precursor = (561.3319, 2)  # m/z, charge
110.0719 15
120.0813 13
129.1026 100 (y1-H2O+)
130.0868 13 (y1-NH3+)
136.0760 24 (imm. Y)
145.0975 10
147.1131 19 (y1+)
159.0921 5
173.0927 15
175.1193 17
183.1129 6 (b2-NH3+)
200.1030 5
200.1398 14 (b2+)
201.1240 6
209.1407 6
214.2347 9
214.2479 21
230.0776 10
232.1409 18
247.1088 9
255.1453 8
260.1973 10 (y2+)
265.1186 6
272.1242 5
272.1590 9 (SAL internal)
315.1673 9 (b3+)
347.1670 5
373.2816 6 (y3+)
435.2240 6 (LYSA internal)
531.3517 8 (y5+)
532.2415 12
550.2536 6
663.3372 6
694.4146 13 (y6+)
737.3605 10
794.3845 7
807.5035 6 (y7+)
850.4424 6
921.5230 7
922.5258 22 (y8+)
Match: AKDLYSALIK - confident, 99%
Chemical formula: C52H88N12O15
Calculated mass: 1120.6492 Da
Precursor mass error: +0.0 ppm
Matched intensity: 53%
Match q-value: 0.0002
Protein match: CAAX prenyl protease 1 homolog (ZMPSTE24, O75844)
Position in protein: 428-437
Protein's organism: Homo sapiens

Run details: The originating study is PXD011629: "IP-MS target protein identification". Sample details: material: SDS-PAGE gel band of immunoprecipitate; treatment: immunoprecipitation with monoclonal antibody; extract: antibody pull-down, in-gel digest. Digested with trypsin. Which fragmentation method? HCD.